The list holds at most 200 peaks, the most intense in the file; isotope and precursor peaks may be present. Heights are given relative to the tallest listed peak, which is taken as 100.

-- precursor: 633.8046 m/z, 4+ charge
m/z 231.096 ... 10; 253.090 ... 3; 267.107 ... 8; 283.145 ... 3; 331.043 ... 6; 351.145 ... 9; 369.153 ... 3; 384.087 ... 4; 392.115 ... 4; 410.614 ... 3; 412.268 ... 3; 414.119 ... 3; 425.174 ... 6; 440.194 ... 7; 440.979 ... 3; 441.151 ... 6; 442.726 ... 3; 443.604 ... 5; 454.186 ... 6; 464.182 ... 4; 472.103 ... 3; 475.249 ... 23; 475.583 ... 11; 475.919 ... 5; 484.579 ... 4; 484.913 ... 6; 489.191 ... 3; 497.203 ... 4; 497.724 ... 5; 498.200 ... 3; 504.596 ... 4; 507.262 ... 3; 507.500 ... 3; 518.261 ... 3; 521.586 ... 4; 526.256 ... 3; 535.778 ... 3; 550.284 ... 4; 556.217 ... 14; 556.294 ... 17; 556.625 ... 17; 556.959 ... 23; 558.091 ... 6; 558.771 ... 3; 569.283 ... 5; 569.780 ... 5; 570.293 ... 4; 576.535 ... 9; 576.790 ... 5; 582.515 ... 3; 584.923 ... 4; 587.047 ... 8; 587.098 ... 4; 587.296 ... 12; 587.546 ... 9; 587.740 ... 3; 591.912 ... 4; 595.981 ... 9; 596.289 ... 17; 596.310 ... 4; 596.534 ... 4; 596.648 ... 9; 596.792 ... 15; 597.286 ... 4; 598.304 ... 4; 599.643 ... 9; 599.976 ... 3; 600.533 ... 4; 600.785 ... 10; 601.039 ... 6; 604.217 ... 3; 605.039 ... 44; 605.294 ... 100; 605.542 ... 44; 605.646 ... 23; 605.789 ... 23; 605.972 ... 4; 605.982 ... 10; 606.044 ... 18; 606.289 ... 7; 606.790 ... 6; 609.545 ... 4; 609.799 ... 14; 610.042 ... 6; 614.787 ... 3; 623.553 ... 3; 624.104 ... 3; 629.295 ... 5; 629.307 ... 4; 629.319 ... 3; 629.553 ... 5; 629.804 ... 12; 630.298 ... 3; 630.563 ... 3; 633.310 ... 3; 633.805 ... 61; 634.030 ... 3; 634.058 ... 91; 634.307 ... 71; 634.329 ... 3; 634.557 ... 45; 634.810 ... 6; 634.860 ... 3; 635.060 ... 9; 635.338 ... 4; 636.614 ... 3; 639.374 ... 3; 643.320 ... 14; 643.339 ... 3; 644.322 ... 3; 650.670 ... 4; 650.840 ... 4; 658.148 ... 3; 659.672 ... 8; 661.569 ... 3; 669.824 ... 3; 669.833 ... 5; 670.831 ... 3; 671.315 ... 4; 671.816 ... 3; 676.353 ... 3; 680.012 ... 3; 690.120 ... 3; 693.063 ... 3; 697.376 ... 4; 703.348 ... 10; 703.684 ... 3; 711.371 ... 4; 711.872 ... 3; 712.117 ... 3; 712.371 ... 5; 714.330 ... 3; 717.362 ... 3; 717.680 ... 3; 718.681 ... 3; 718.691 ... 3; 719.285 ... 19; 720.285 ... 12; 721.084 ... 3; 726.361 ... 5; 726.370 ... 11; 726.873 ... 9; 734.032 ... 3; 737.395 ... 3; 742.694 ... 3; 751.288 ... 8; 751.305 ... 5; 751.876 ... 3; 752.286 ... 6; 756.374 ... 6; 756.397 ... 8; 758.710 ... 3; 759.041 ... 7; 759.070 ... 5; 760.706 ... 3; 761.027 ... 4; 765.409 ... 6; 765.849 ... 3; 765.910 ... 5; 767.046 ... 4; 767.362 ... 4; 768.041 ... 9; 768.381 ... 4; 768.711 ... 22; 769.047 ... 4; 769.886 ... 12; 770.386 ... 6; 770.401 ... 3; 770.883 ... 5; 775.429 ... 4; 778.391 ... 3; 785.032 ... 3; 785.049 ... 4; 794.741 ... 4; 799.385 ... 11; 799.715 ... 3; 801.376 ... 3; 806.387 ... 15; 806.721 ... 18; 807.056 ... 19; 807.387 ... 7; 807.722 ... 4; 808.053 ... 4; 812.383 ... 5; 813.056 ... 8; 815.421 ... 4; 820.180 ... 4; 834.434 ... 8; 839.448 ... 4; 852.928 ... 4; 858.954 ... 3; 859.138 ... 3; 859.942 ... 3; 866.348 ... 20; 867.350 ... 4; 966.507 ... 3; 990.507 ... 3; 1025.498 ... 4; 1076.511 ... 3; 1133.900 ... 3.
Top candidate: HETETPRPKDFLSKFYMGHDP
Reliability: secure, 99%
Modified residues: none | Monoisotopic mass: 2531.1903 Da | Matched intensity: 40% | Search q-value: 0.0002 | Protein's organism: Mus musculus | Precursor neutral mass: 2531.189 Da | Order not shown by the fragments: H1-E2, T3-E4, T5-D10, G18-H19
Fragment annotation: 231.096 y2, 425.174 y4, 556.217 y5, 719.285 y6, 866.348 y7, 497.724 y8^2, 671.315 y11^2, 267.107 b2, 497.203 b4, 596.289 b10^2, 669.833 b11^2, 726.370 b12^2, 484.579 b12^3, 769.886 b13^2, 556.294 b14^3, 659.672 b16^3, 703.348 b17^3, 768.041 b19^3, 806.387 b20^3, 351.145 y6-18^2, 587.296 b10-18^2, 717.362 b12-18^2, 629.307 precursor-18^4, 629.553 precursor-17^4, 633.805 precursor^4, 489.191 int YMGH, 484.913 b12^3+i, 556.625 b14^3+i, 556.959 b14^3+2i, 629.804 precursor-17^4+i, 634.058 precursor^4+i, 634.307 precursor^4+2i, 634.557 precursor^4+3i, 671.816 y11^2+i, 703.684 b17^3+i, 720.285 y6+i, 726.873 b12^2+i, 768.381 b19^3+i, 770.386 b13^2+i, 770.883 b13^2+2i, 806.721 b20^3+i, 807.056 b20^3+2i, 807.387 b20^3+3i, 867.350 y7+i

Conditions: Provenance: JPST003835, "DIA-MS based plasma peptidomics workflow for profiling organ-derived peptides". The sample derives from Mus musculus. Sample conditions: material: kidney; extract: endogenous peptide extract. Proteolytic digestion was not part of the sample preparation. The instrument was timsTOF HT.